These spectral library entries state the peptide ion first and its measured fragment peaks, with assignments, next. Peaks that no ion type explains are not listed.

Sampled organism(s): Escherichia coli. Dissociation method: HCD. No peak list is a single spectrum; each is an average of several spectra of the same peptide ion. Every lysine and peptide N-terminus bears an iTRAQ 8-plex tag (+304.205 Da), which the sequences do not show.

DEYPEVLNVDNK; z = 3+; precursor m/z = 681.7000
> mass 136.08, i 292, ion imm. Y
> mass 305.21, i 411, ion intact tag
> mass 326.17, i 102, ion PEV internal
> mass 420.24, i 402, ion b1
> mass 451.32, i 587, ion y1
> mass 521.29, i 84, ion a2
> mass 549.28, i 485, ion b2
> mass 565.36, i 352, ion y2
> mass 566.36, i 161, ion y2 isotope
> mass 684.35, i 199, ion a3
> mass 712.35, i 1000, ion b3
> mass 779.46, i 115, ion y4
> mass 893.51, i 189, ion y5
> mass 894.50, i 91, ion y5 isotope
> mass 938.44, i 832, ion b5
> mass 1009.52, i 93, ion a6
> mass 1037.51, i 385, ion b6
Estimated confidence: confident, 99%

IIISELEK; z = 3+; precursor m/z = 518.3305
> mass 102.06, i 361, ion imm. E
> mass 305.21, i 227, ion intact tag
> mass 390.30, i 86, ion a1
> mass 418.30, i 1000, ion b1
> mass 451.32, i 554, ion y1
> mass 531.38, i 717, ion b2
> mass 562.35, i 114, ion y2-H2O
> mass 580.36, i 358, ion y2
> mass 644.46, i 176, ion b3
> mass 693.44, i 133, ion y3
> mass 713.49, i 142, ion b4-H2O
> mass 731.49, i 70, ion b4
> mass 842.53, i 65, ion b5-H2O
> mass 860.54, i 142, ion b5
> mass 909.51, i 52, ion y5
Estimated confidence: confident, 99%

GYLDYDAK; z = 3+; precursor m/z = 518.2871
> mass 136.08, i 1000, ion imm. Y
> mass 201.13, i 29, ion LD-CO internal
> mass 229.12, i 70, ion LD internal
> mass 251.10, i 187, ion DY-CO internal
> mass 279.10, i 85, ion DY internal
> mass 305.21, i 124, ion intact tag
> mass 362.23, i 355, ion b1
> mass 451.32, i 316, ion y1
> mass 497.30, i 196, ion a2
> mass 522.36, i 180, ion y2
> mass 525.30, i 360, ion b2
> mass 610.39, i 29, ion a3
> mass 637.38, i 113, ion y3
> mass 638.39, i 115, ion b3
> mass 753.41, i 280, ion b4
> mass 1031.51, i 30, ion b6
Estimated confidence: confident, 99%

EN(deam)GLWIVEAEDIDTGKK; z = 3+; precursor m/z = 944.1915
> mass 159.09, i 721, ion imm. W
> mass 305.21, i 483, ion intact tag
> mass 434.26, i 628, ion b1
> mass 451.32, i 781, ion y1
> mass 521.35, i 317, ion y4^2
> mass 549.28, i 1000, ion b2
> mass 606.31, i 157, ion b3
> mass 635.40, i 134, ion y6^2
> mass 691.39, i 92, ion a4
> mass 719.39, i 529, ion b4
> mass 877.47, i 95, ion a5
> mass 905.47, i 504, ion b5
> mass 1018.56, i 349, ion b6
> mass 1041.68, i 88, ion y4
> mass 1117.62, i 148, ion b7
> mass 1156.70, i 146, ion y5
> mass 1246.65, i 166, ion b8
Estimated confidence: confident, 99%